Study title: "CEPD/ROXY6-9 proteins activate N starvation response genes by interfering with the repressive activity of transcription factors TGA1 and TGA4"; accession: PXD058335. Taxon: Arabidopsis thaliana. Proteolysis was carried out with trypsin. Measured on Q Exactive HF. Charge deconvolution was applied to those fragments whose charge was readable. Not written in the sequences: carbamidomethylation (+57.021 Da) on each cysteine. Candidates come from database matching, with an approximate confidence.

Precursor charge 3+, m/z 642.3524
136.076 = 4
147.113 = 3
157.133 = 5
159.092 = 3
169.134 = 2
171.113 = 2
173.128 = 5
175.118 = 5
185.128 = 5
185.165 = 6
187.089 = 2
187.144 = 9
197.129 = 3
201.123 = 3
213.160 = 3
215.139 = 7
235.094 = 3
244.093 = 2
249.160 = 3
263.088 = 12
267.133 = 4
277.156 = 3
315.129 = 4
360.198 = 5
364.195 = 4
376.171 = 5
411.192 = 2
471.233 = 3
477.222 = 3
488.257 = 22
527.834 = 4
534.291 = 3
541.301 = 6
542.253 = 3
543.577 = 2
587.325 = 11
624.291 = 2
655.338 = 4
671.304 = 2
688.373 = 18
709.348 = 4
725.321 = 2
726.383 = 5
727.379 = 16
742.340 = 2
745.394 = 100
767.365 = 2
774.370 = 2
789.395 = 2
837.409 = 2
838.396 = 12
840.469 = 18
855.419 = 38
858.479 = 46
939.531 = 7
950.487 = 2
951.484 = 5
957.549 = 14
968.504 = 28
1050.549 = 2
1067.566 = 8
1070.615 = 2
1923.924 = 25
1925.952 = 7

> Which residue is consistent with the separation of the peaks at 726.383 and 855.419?
gap=129.036; residue=glutamate (E); residue mass=129.043

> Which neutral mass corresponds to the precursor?
The value is 1924.035 Da, the product of (m/z − 1.00728) and 3.

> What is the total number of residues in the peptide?
Number of residues: 18.

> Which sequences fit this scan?
LADQLNAEIVLGTVQNAR
Estimated probability: 99%

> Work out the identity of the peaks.
y1 at 175.118 | y3 at 360.198 | y4 at 488.257 | y5 at 587.325 | y6 at 688.373 | y7 at 745.394 | y8 at 858.479 | y9 at 957.549 | b2 at 185.128 | b5 at 541.301 | b6 at 655.338 | b7 at 726.383 | b8 at 855.419 | b9 at 968.504 | b10 at 1067.566 | y4-NH3 at 471.233 | y7-H2O at 727.379 | y7-H2O^2+ at 364.195 | y8-H2O at 840.469 | y9-H2O at 939.531 | b7-NH3 at 709.348 | b8-H2O at 837.409 | b8-NH3 at 838.396 | b9-H2O at 950.487 | b9-NH3 at 951.484 | b10-NH3 at 1050.549 | a2 at 157.133 | int(LG) at 171.113 | int(TV-CO) at 173.128 | int(IV-CO) at 185.165 | int(TV) at 201.123 | int(IV) at 213.160 | int(DQ) at 244.093 | int(ADQ) at 315.129

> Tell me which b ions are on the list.
b2, b5, b6, b7, b8, b9 and b10.

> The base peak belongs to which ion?
The m/z 745.394 peak is y7, meaning the last 7 residues (GTVQNAR), charge 1+.

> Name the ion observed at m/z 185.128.
Ion b2 is the peak at m/z 185.128: the first 2 residues (LA), charge 1+.